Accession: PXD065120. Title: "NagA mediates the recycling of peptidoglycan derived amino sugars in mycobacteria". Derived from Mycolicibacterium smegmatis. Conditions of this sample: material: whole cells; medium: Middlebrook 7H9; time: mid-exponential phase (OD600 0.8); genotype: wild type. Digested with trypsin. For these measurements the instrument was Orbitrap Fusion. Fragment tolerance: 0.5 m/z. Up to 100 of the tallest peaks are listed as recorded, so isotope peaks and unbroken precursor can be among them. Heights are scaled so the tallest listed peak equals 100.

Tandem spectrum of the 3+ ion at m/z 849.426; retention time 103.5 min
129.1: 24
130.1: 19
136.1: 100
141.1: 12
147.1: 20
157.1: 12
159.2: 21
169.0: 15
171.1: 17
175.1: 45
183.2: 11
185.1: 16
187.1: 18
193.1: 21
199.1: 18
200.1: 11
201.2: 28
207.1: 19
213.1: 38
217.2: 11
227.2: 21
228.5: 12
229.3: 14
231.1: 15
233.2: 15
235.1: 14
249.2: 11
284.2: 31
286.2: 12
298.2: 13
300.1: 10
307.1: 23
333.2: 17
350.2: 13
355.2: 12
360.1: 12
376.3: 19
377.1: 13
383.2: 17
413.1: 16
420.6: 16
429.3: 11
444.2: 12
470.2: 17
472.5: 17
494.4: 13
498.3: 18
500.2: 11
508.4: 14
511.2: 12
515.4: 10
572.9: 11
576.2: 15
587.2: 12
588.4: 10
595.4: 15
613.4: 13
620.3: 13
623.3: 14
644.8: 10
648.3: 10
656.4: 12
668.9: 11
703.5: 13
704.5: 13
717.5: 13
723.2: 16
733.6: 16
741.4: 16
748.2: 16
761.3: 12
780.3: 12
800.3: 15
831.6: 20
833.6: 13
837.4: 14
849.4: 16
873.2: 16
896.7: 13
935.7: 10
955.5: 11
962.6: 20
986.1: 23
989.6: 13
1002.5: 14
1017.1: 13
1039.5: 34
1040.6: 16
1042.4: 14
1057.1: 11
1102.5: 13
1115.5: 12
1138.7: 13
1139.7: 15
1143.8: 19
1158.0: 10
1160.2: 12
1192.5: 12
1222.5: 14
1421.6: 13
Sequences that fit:
- YPDAETVVLHPADVPFFVELC[Carbamidomethyl]K | high
PTMs: carbamidomethylation on C21
Elemental formula: C119H176N26O34S
Calculated mass: 2545.2563 Da
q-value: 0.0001
Protein match: Fatty acid synthase (MSMEI_4637, I7GCU8)
Protein positions: 830-851
Species: Mycolicibacterium smegmatis
Stretches of unproven order: Y1-P2, A4-E5, V7-H10, P11-D13, P15-F17, V18-L20
Labelled peaks: 129.1: y1-H2O, 136.1: Y immonium, 147.1: y1, 233.2: a2, 307.1: y2, 376.3: b3, 576.2: b5, 648.3: y5, 935.7: y16(2+), 986.1: y17(2+), 1039.5: y8, 1040.6: y8+i, 1138.7: y9, 1143.8: y20(2+), 1421.6: y12